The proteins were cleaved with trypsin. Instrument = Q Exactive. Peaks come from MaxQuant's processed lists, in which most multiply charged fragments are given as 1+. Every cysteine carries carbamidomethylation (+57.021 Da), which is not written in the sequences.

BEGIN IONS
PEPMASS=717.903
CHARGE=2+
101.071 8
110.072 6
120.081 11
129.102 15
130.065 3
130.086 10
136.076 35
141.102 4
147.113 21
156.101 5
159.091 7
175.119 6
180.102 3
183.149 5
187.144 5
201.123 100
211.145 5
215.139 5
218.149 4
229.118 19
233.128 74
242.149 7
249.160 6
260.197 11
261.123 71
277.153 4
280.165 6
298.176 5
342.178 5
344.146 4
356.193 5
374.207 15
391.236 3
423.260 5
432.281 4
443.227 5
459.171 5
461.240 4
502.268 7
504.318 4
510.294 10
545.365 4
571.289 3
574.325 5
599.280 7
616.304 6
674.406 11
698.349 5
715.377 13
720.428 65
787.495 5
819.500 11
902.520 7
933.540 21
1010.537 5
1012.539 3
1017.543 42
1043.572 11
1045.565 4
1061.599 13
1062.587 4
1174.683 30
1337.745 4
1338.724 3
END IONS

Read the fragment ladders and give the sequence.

The uncharged mass of the precursor at m/z 717.903 (2+) is 1433.791 Da.

y series, read from the C-terminus, beginning at water plus a proton (19.018):
y1 147.113: +128.095 = K
y2 260.197: +113.084 = L/I
y3 423.260: +163.063 = Y
y4 510.294: +87.034 = S
y6 720.428: +210.134 = a gap consistent with L/I + P
y7 819.500: +99.072 = V
y8 933.540: +114.040 = N
y9 1061.599: +128.059 = Q
y10 1174.683: +113.084 = L/I
y11 1337.745: +163.062 = Y
Taking the last y ion from MH+ leaves 97.05 = P

b ladder as read from the N-terminus, with a proton (1.007) as the base:
b2 261.123: +260.116 = a gap consistent with L/I + M(+15.99), or P + Y
b3 374.207: +113.084 = L/I
b4 502.268: +128.061 = Q
b5 616.304: +114.036 = N
b6 715.377: +99.073 = V
b ion 1012.539: +297.162 = a stretch of undetermined residues
From: last b ion; to: whole peptide (MH+ - H2O); difference: 404.25 = a stretch of undetermined residues

These steps get as far as PYLQNV[gap 210.134]SYLK, leaving the gaps open. I and L are not distinguished.

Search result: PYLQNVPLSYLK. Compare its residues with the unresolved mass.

210.134 Da is PL, whose residues add up to 210.137.
The peptide's calculated mass is 1433.792 Da.

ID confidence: 0.99
Identified fragments: 101.071 [immonium Q], 129.102 [y1-H2O], 130.086 [y1-NH3], 136.076 [immonium Y], 147.113 [y1], 183.149 [internal PL-CO], 201.123 [internal LS], 211.145 [internal PL], 233.128 [a2], 242.149 [internal LQ], 249.160 [internal YL-CO], 260.197 [y2], 261.123 [b2], 277.153 [internal YL], 280.165 [internal PLS-H2O], 298.176 [internal PLS], 342.178 [internal QNV], 356.193 [b3-H2O], 374.207 [b3], 423.260 [y3], 461.240 [internal PLSY], 502.268 [b4], 510.294 [y4], 574.325 [internal PLSYL], 599.280 [b5-NH3], 616.304 [b5], 698.349 [b6-NH3], 715.377 [b6], 720.428 [y6], 819.500 [y7], 933.540 [y8], 1012.539 [b9], 1061.599 [y9], 1174.683 [y10], 1337.745 [y11]